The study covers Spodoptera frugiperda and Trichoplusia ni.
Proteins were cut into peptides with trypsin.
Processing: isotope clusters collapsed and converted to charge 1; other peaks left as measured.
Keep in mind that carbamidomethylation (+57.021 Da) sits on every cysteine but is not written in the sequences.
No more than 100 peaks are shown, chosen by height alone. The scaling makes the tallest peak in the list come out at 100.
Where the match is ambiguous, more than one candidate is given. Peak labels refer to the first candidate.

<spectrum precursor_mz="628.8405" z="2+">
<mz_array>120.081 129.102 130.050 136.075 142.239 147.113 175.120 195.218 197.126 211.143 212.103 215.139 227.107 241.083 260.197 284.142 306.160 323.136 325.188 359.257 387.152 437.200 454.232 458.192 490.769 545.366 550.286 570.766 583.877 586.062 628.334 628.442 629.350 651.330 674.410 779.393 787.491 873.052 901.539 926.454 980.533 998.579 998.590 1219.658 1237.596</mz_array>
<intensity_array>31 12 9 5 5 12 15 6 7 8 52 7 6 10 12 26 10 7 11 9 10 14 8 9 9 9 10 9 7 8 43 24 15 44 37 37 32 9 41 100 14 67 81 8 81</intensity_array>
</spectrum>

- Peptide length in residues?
  It has 11 residues.

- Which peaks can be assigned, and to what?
  147.113  y1 +K
260.197  y2 +L
545.366  y5 +ATI
674.410  y6 +E
787.491  y7 +I
901.539  y8 +N
998.590  y9 +P
130.050  b1 +(ac)-S
129.102  y1-H2O
241.083  b2-H2O
325.188  int. PNI
454.232  int. EPNI

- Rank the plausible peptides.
  (ac)-SEPNIEATILK (0.99)

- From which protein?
  Protein UXT homolog (LOC113498754, A0A7E5W262, Trichoplusia ni), residues 2 to 12.

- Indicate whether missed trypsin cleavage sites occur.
  There are none.